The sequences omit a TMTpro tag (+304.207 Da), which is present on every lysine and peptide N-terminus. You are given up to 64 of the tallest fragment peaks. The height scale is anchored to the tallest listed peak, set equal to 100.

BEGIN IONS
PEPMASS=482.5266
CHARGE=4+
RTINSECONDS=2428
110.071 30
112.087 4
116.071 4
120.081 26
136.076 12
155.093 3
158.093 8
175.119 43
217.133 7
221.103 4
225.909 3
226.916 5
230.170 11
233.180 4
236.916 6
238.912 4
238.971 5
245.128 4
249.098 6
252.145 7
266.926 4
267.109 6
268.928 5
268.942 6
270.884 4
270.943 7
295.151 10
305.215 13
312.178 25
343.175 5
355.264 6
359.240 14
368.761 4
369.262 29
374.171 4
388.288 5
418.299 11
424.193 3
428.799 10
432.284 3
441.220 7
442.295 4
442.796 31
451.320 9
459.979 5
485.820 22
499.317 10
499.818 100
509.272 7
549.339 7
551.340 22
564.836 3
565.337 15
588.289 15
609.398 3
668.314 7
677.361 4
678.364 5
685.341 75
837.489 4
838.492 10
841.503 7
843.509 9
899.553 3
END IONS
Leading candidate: KFNMIPFEHR (confident, 99%)
Modified residues: only the fixed ones
Elemental formula: C77[13C]14H141N19[15N]4O20S
Theoretical neutral mass: 1926.0795 Da
Matched intensity: 63%
Cleavages seen: 9 of 9
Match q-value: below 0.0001
Protein: Rho GTPase-activating protein 10 (ARHGAP10, A1A4S6)
Observed mass: 1926.077 Da
Residues whose order the peaks leave open: none
Fragment matches: {"110.071": "imm H", "112.087": "imm R-NH3", "120.081": "imm F", "158.093": "y(1)-NH3", "175.119": "y(1)", "217.133": "PF-CO internal", "245.128": "PF internal", "249.098": "EH-H2O internal", "267.109": "EH internal", "295.151": "y(2)-NH3", "305.215": "whole tag", "312.178": "y(2)", "343.175": "y(5) 2+", "369.262": "b(1) 2+", "374.171": "PFE internal", "424.193": "y(3)-NH3", "441.220": "y(3)", "442.796": "b(2) 2+", "499.818": "b(3) 2+", "565.337": "b(4) 2+", "588.289": "y(4)", "668.314": "y(5)-NH3", "685.341": "y(5)"}

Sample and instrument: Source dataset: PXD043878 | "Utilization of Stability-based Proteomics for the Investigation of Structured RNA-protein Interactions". In terms of species, the sample is from Homo sapiens. LNCaP nuclear lysates treated with RNA ligands; SPROX, TPP or triple helix pulldown; iFASP digestion, TMT 16-plex labelling, offline C18 cleanup; LC-MS/MS on Orbitrap Exploris 480. Experimental condition: strain: LNCaP; material: nuclear lysate. Protease for the digest: trypsin. Spectra were acquired by HCD fragmentation; the instrument was Orbitrap Exploris 480.